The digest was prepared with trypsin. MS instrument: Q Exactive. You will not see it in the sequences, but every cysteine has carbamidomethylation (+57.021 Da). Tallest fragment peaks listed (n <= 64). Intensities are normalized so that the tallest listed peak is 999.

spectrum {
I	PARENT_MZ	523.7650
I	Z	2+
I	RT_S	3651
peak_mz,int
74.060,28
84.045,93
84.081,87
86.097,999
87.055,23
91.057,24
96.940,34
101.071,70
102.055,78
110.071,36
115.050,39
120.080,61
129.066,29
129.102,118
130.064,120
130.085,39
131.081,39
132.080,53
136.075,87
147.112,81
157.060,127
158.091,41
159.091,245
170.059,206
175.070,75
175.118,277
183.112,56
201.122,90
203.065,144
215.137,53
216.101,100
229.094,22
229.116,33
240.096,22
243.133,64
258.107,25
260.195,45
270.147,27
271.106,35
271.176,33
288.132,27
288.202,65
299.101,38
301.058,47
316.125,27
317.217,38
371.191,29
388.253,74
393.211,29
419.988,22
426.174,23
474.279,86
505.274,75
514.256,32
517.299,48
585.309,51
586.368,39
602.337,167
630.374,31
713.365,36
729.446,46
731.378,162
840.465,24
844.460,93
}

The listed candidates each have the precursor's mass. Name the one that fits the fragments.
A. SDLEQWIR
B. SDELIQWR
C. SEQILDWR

A; SDLEQWIR.

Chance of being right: 0.99
Ions assigned:
- y1, 175.118
- y2, 288.202
- y3, 474.279
- y4, 602.337
- y5, 731.378
- y6, 844.460
- b2, 203.065
- y1-17, 158.091
- y2-17, 271.176
- y4-17, 585.309
- y5-18, 713.365
- a2, 175.070
- int(DL-28), 201.122
- int(LE-28), 215.137
- int(DL), 229.116
- int(EQ-18), 240.096
- int(LE), 243.133
- int(EQ), 258.107
- int(LEQ), 371.191
- immonium E-18, 84.045
- immonium L/I, 86.097
- immonium Q, 101.071
- immonium E, 102.055
- immonium W, 159.091